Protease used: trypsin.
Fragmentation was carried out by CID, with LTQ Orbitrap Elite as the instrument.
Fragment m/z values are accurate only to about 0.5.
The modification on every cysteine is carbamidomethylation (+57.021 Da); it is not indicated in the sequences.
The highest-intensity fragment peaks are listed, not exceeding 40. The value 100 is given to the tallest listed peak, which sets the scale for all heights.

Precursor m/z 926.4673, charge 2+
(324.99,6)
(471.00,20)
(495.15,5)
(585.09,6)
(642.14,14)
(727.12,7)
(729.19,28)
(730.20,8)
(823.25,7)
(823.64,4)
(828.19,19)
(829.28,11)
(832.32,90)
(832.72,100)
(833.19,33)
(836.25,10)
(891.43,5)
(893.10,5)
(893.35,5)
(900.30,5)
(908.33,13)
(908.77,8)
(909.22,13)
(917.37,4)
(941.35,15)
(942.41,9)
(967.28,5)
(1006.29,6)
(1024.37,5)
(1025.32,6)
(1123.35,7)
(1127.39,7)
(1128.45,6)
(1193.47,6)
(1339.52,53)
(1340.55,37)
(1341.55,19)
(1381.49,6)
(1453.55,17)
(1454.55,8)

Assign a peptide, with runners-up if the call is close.
STPINPDWIVSGNPQAR (confident, 99%)

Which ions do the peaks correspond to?
y15(2+) at 832.72; y12 at 1339.52; y12 iso1 at 1340.55; y7 at 729.19; y4 at 471.00; y8 at 828.19; y13 at 1453.55; y9 at 941.35; y6 at 642.14; y8 iso1 at 829.28; y9 iso1 at 942.41; y13 iso1 at 1454.55; y7 iso1 at 730.20; y15-H2O(2+) at 823.25; b10 at 1123.35; y13(2+) at 727.12; y10 at 1127.39; b9-H2O at 1006.29; b11-NH3 at 1193.47; y10 iso1 at 1128.45; y5 at 585.09; b13 at 1381.49; b9 at 1024.37; b8-H2O at 893.10; b5-H2O at 495.15; parent-H2O(2+) at 917.37

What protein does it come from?
Cupin (A4A59_13605, A0A154IMV2, Rhizobium leguminosarum), residues 42 to 58; it is shared, with other genes numbering 11.